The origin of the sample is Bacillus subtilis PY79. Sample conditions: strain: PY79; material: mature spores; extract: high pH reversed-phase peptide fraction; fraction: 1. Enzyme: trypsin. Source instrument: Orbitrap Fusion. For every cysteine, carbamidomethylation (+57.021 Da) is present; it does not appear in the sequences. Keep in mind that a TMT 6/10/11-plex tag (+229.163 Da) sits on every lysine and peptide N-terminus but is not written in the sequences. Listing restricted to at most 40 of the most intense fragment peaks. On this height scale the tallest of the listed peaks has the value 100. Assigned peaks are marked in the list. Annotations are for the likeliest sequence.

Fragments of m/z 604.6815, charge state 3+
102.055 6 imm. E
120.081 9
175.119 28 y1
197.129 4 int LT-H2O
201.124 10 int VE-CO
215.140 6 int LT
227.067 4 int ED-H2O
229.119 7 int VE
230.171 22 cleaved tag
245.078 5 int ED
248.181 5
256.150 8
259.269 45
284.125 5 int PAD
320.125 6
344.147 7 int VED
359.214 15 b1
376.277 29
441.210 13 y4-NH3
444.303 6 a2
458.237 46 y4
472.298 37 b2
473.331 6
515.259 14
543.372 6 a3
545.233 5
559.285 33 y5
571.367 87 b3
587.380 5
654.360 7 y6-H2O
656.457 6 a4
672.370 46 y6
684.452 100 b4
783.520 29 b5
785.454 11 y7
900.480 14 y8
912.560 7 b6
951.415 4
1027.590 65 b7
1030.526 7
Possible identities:
1) EIVLVEDILTPADR - 99%
Chemical formula: C78[13C]4H139N18[15N]O26 | Monoisotopic mass: 1811.0243 Da | Precursor mass error: -0.9 ppm | Protein's organism: Bacillus subtilis | Residues the ladder does not order: P11-D13